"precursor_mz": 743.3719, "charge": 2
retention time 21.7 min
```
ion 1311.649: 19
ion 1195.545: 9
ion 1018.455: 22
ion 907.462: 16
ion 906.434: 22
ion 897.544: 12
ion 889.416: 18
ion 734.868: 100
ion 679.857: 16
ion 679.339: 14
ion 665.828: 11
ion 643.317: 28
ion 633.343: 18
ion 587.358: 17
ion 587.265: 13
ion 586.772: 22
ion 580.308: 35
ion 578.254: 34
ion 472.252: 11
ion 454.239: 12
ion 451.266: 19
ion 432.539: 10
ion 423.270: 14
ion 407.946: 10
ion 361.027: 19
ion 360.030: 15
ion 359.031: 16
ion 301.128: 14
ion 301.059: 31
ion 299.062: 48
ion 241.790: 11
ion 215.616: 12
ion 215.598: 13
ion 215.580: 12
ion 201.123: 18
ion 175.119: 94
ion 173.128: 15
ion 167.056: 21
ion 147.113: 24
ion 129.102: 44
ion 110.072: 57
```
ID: SLLHEGSESTNRR - 99%
PTMs: none | Monoisotopic mass: 1484.7332 Da | Precursor error: -2.6 ppm | Bonds covered: 6 of 12 | Taxon: Mus musculus | Measured neutral mass: 1484.729 Da
Peaks accounted for:
175.119,y1
633.343,y5
906.434,y8
586.772,y10^2
643.317,y11^2
201.123,b2
451.266,b4
580.308,b5
889.416,y8-NH3
1018.455,y9-NH3
578.254,y10-NH3^2
173.128,a2
423.270,a4
734.868,precursor-NH3^2
110.072,imm H

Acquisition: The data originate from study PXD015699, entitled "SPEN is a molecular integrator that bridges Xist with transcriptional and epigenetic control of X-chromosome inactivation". Sampled organism(s): Mus musculus. The sample: material: nuclear extract; extract: GFP-trap immunoprecipitate. Enzyme used for proteolysis: trypsin. The spectra come from Q Exactive HF-X, and fragmentation was by HCD.